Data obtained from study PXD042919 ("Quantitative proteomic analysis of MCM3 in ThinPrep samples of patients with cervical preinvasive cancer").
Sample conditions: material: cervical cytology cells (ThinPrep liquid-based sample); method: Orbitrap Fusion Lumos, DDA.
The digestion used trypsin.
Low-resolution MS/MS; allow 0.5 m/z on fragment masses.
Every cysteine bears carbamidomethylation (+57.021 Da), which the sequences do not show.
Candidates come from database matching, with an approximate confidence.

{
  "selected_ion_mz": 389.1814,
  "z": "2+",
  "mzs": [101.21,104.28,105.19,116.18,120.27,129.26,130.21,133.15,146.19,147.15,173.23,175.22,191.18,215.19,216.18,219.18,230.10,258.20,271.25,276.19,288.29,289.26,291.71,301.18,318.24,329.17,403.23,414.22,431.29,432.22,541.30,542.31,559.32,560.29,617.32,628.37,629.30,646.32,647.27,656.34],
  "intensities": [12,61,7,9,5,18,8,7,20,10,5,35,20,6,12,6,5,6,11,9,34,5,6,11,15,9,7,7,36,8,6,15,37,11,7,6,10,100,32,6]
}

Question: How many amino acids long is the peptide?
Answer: Length: 7 residues.

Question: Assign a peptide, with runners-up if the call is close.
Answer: MSDPATR
Chance of being right: 95%

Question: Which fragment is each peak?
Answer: 175.22 = y1, 191.18 = a2, 219.18 = b2, 258.20 = y2-H2O, 271.25 = y5-H2O²⁺, 276.19 = y2, 329.17 = y3-H2O, 403.23 = a4, 431.29 = b4, 432.22 = b4+i, 541.30 = y5-H2O, 542.31 = y5-NH3, 559.32 = y5, 560.29 = y5+i, 628.37 = y6-H2O, 629.30 = y6-NH3, 646.32 = y6, 647.27 = y6+i

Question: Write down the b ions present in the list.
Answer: b2 and b4.